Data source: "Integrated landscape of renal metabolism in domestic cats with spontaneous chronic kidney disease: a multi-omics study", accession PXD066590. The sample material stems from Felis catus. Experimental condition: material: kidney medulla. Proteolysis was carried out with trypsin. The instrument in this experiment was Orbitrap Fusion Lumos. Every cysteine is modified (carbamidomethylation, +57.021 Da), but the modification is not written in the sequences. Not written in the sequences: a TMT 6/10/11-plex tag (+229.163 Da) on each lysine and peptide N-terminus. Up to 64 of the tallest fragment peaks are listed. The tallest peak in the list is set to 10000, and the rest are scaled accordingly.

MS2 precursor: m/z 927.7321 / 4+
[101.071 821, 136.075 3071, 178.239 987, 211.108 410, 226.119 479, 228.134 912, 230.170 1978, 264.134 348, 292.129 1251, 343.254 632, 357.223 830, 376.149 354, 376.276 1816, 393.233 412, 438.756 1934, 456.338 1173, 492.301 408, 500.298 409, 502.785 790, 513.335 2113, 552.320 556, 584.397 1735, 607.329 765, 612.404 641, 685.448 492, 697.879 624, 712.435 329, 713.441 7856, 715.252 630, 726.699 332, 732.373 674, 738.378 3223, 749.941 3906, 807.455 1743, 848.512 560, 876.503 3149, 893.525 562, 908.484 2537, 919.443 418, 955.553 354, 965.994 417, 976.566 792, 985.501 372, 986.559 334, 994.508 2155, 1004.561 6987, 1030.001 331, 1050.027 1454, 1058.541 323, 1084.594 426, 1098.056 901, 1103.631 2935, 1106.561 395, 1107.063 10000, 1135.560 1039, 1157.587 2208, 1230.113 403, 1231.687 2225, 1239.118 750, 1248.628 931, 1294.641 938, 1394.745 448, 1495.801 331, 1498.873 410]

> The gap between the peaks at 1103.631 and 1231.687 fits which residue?
They sit 128.056 apart, and that matches glutamine (Q) (residue mass 128.059).

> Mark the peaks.
y1 (376.28); y2 (513.34); y3 (612.40); y6 (955.55); y7 (1084.59); y9 (1498.87); y9(2+) (749.94); y9(3+) (500.30); y10(2+) (807.46); y12(2+) (908.48); y13(2+) (965.99); y14(2+) (994.51); y15(2+) (1058.54); y16(2+) (1107.06); y16(3+) (738.38); y17(2+) (1157.59); y18(2+) (1239.12); b1 (343.25); b2 (456.34); b3 (584.40); b4 (713.44); b5 (876.50); b6 (1004.56); b7 (1103.63); b8 (1231.69); b9 (1394.75); b10 (1495.80); y14-H2O(2+) (985.50); y15-NH3(2+) (1050.03); y16-H2O(2+) (1098.06); y18-H2O(2+) (1230.11); y19-NH3(2+) (1294.64); b6-H2O (986.56); a4 (685.45); a5 (848.51); a6 (976.57); internal PQ (226.12); internal QV (228.13); internal YQ-CO (264.13); internal YQ (292.13); immonium Q (101.07); immonium Y (136.08); cleaved tag (230.17)

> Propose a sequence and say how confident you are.
ILQEYQVQYTPQGDSDN[Deamidated]GKENQTVHK, good, 85%; alternatively ILQEYQVQYTPQGDSDN[Deamidated]GKENTQVHK, speculative, 10%
Two adjacent residues could be the other way round.

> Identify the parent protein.
glutaminase (GLS, A0ABI7ZHV7), residues 641 to 666.

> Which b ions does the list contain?
b1, b2, b3, b4, b5, b6, b7, b8, b9 and b10.

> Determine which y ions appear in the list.
y1, y2, y3, y6, y7, y9, y10, y12, y13, y14, y15, y16, y17 and y18.